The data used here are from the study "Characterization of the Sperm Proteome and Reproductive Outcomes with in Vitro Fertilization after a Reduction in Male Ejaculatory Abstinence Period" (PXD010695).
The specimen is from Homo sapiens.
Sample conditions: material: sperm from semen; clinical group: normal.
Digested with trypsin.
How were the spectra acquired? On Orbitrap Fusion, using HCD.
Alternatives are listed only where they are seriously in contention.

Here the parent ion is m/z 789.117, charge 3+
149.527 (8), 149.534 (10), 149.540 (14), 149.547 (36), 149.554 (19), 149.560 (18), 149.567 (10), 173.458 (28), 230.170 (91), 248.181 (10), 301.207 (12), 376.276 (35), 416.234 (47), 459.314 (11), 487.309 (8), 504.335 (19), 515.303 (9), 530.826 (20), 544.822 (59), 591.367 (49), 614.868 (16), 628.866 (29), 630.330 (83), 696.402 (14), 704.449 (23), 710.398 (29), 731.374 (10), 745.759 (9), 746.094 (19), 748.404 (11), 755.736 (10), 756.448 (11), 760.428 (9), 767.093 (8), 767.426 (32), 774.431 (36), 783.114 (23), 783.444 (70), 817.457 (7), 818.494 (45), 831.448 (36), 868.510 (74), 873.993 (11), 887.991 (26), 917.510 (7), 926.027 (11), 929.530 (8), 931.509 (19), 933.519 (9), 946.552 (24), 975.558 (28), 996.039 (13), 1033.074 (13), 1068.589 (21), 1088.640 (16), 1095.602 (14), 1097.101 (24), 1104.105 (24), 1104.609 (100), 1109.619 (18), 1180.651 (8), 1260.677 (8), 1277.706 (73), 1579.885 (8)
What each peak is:
y1 +K(tmt): 376.276
y2 +Q: 504.335
y3 +S: 591.367
y4 +L: 704.449
y5 +N: 818.494
y6 +Q: 946.552
y7 +Y: 1109.619
y8 +A: 1180.651
y9 +P: 1277.706
y11^2 +TK(tmt): 868.510
y12^2 +D: 926.027
y13^2 +V: 975.558
y14^2 +D: 1033.074
b1 +(tmt)-A: 301.207
b2 +D: 416.234
b3 +V: 515.303
b4 +D: 630.330
b5 +T: 731.374
b6 +K(tmt): 1088.640
b6^2: 544.822
b8^2 +PA: 628.866
b9^2 +Y: 710.398
b10^2 +Q: 774.431
b11^2 +N: 831.448
b12^2 +L: 887.991
b13^2 +S: 931.509
y6-17: 929.530
y9-17: 1260.677
y12-17^2: 917.510
a3: 487.309
p-18^3: 783.114
p-17^3: 783.444
TK(tmt) internal: 459.314
cleaved tag: 230.170
Sequences that fit:
1. (tmt)-ADVDTK(tmt)PAYQNLSQK(tmt)	99%
PTMs: a TMT 6/10/11-plex tag on the N-terminus, a TMT 6/10/11-plex tag on K6 and a TMT 6/10/11-plex tag on K15
Calculated mass: 2364.3258 Da
Share of listed intensity explained: 66%
Backbone bonds with an ion: 14 of 14
Taxon: Homo sapiens
Observed mass: 2364.329 Da
Stretches of unproven order: none